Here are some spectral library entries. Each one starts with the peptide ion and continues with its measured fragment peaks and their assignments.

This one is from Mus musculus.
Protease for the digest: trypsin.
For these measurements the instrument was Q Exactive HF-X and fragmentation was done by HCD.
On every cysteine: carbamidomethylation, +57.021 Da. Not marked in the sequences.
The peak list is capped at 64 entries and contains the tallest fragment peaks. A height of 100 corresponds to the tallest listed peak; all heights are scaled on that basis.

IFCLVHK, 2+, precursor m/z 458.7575
110.072 | 6 [imm. H]; 120.081 | 26 [imm. F]; 129.102 | 100 [y_1-H2O]; 130.087 | 10 [y_1-NH3]
136.076 | 33; 143.118 | 12; 147.113 | 17 [y_1]; 157.097 | 4
171.113 | 6; 173.129 | 23; 175.119 | 19; 180.105 | 11
185.092 | 5; 185.165 | 7; 186.124 | 6; 201.124 | 11
213.087 | 4; 216.650 | 4; 229.119 | 4; 233.165 | 13 [a_2]
235.109 | 6; 235.145 | 15; 260.197 | 6; 261.160 | 4 [b_2]
262.151 | 17; 266.162 | 3 [y_2-H2O]; 272.172 | 4; 273.157 | 4
276.171 | 6; 284.172 | 8 [y_2]; 318.671 | 4; 319.173 | 6
328.112 | 3; 341.189 | 5; 342.180 | 3; 359.204 | 53
373.237 | 3; 400.268 | 3; 402.215 | 4 [y_6(2+)]; 416.218 | 8
436.221 | 5; 449.284 | 4; 450.748 | 6; 473.732 | 3
474.230 | 8; 478.231 | 3; 507.295 | 3; 530.273 | 6
551.246 | 13; 552.249 | 14; 587.786 | 14; 617.351 | 6
638.358 | 4; 656.359 | 19 [y_5]; 673.418 | 4; 685.405 | 5
686.304 | 6; 687.313 | 8; 717.385 | 4; 745.453 | 6
773.343 | 6; 774.345 | 9; 803.422 | 13 [y_6]; 900.490 | 8
Estimated confidence: 95%

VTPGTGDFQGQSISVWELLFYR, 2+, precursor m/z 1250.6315
102.629 | 2; 112.990 | 3; 118.708 | 2; 127.837 | 4
127.893 | 5; 169.337 | 2; 173.129 | 2 [a_2]; 175.119 | 10 [y_1]
176.861 | 2; 199.130 | 3; 201.125 | 3 [b_2]; 256.129 | 6 [int. TPG]
303.936 | 21; 338.182 | 6 [y_2]; 382.171 | 3; 410.163 | 5
428.178 | 17 [int. PGTGD]; 485.253 | 16 [y_3]; 598.335 | 9 [y_4]; 703.305 | 6
711.419 | 8 [y_5]; 757.359 | 3 [b_8-H2O]; 760.333 | 3; 840.463 | 7 [y_6]
862.433 | 5; 888.386 | 6; 912.105 | 2; 986.523 | 2
1026.540 | 15 [y_7]; 1070.494 | 6 [b_11-H2O]; 1073.542 | 3 [y_18(2+)]; 1088.517 | 5 [b_11]
1125.606 | 3 [y_8]; 1141.589 | 10; 1142.062 | 18 [y_20-NH3(2+)]; 1150.578 | 100 [y_20(2+)]
1152.042 | 3; 1177.532 | 3; 1201.610 | 3; 1202.090 | 3
1212.645 | 24 [y_9]; 1325.737 | 5 [y_10]; 1412.758 | 11 [y_11]; 1597.830 | 15 [y_13]
1725.906 | 4 [y_14]; 2085.306 | 3
Estimated confidence: 99%

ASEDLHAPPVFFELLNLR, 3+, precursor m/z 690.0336
101.072 | 9; 102.056 | 7 [imm. E]; 110.071 | 5 [imm. H]; 119.805 | 4
120.081 | 100 [imm. F]; 125.868 | 4; 129.102 | 14; 136.076 | 9
143.118 | 6; 156.912 | 3; 159.092 | 7; 159.114 | 6
173.129 | 13; 175.120 | 12 [y_1]; 185.166 | 4; 187.108 | 5
201.124 | 7; 227.176 | 5 [int. LL]; 228.136 | 4 [int. LN]; 243.691 | 4
249.127 | 4; 267.149 | 9 [int. FF-CO]; 272.124 | 6; 277.118 | 12 [int. FE]
286.992 | 4; 288.204 | 5 [y_2]; 295.146 | 5 [int. FF]; 303.915 | 32
303.960 | 14; 361.046 | 4; 402.246 | 17 [y_3]; 421.929 | 4
459.721 | 8 [b_9(2+)]; 515.330 | 25 [y_4]; 517.271 | 6; 533.268 | 5
541.271 | 4; 582.786 | 6 [b_11(2+)]; 628.415 | 36 [y_5]; 652.401 | 5
653.305 | 4; 655.287 | 5; 667.332 | 5; 693.357 | 7
696.347 | 4; 705.375 | 6; 713.876 | 5; 714.378 | 12
724.320 | 25 [b_7]; 757.458 | 30 [y_6]; 768.368 | 6 [b_14-H2O(2+)]; 770.924 | 10
821.378 | 7 [b_8]; 884.484 | 7; 904.524 | 24 [y_7]; 916.442 | 7
941.022 | 5; 1017.512 | 20 [b_10]; 1018.502 | 10; 1051.590 | 14 [y_8]
1164.565 | 14 [b_11]
Estimated confidence: 99%

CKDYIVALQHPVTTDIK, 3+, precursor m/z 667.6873
101.072 | 18 [imm. Q]; 102.056 | 15; 110.072 | 57 [imm. H]; 120.081 | 17
129.066 | 15; 129.103 | 100 [y_1-H2O]; 130.087 | 22 [y_1-NH3]; 133.043 | 15 [a_1]
136.076 | 33 [imm. Y]; 147.113 | 54 [y_1]; 175.120 | 11; 185.129 | 9 [int. AL]
197.128 | 10 [int. PV]; 201.124 | 12 [int. VT]; 215.140 | 13; 215.739 | 21
217.083 | 10 [int. TD]; 232.112 | 10; 242.154 | 10; 242.186 | 9 [y_2-H2O]
243.134 | 12; 258.108 | 18; 260.197 | 90 [y_2]; 271.121 | 15 [b_2-H2O]
272.104 | 15 [b_2-NH3]; 279.099 | 11 [int. DY]; 289.132 | 21 [b_2]; 303.947 | 11
373.220 | 9; 392.181 | 14 [int. DYI]; 404.161 | 16 [b_3]; 455.755 | 11 [y_8(2+)]
501.314 | 10; 514.251 | 20 [int. PVTTD]; 567.302 | 39; 577.322 | 9 [y_5]
611.840 | 10 [y_11(2+)]; 661.385 | 15 [y_12(2+)]; 662.013 | 13 [parent-NH3(3+)]; 662.359 | 11
680.303 | 11 [b_5]; 725.354 | 20; 760.364 | 9; 773.443 | 70 [y_7]
775.877 | 28; 778.374 | 10; 779.374 | 18 [b_6]; 825.417 | 11
834.389 | 12; 843.389 | 10; 850.416 | 17 [b_7]; 856.972 | 16 [y_15(2+)]
857.468 | 19 [y_15(2+)+i]; 864.453 | 10; 871.434 | 34 [b_15(2+)]; 892.466 | 12
910.501 | 20 [y_8]; 945.395 | 9; 963.467 | 25; 979.484 | 10
1020.505 | 12; 1062.558 | 14; 1091.551 | 13 [b_9]; 1133.597 | 16
Estimated confidence: 99%